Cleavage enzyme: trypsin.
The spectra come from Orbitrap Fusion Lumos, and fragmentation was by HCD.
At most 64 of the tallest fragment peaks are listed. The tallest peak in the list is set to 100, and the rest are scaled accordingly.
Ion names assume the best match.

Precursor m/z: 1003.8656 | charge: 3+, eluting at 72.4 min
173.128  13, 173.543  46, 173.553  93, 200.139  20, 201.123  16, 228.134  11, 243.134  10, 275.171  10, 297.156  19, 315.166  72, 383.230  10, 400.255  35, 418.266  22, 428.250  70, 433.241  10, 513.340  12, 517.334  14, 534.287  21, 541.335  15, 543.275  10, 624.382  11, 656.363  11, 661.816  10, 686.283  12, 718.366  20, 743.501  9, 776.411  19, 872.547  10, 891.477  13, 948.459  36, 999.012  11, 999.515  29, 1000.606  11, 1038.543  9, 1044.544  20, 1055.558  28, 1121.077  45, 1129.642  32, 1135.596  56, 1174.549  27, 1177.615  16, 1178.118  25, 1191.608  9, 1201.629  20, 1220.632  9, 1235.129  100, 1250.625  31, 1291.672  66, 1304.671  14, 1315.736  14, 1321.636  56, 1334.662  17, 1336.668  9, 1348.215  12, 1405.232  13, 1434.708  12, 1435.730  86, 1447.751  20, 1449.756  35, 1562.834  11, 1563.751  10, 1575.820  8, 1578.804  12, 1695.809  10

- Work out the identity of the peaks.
  - a2, 173.128
- int(KA), 200.139
- b2, 201.123
- int(NL), 228.134
- int(EI), 243.134
- y3, 275.171
- b3-H2O, 297.156
- b3, 315.166
- a4, 400.255
- b4, 428.250
- y5, 433.241
- a5, 513.340
- y6, 534.287
- b5, 541.335
- b6, 656.363
- y8, 776.411
- y19++, 999.012
- y10, 1038.543
- y20++, 1055.558
- y21++, 1121.077
- y11, 1135.596
- y22++, 1177.615
- y22++ isotope, 1178.118
- y23++, 1235.129
- y12, 1250.625
- y24++, 1291.672
- y25++, 1348.215
- y26++, 1405.232
- b13, 1447.751
- y14, 1449.756
- y15, 1562.834

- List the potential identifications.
  ISNLIDIMITDAFLKADPYVEITGTAGK
Assignment confidence: 0.99

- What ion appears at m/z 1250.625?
  The peak at m/z 1250.625 is the ion y12, which here means the last 12 residues (DPYVEITGTAGK), charge 1+.

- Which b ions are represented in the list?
  b2, b3, b4, b5, b6 and b13.

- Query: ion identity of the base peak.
  Assignment for m/z 1235.129: y23++, i.e. the last 23 residues (DIMITDAFLKADPYVEITGTAGK), charge 2+.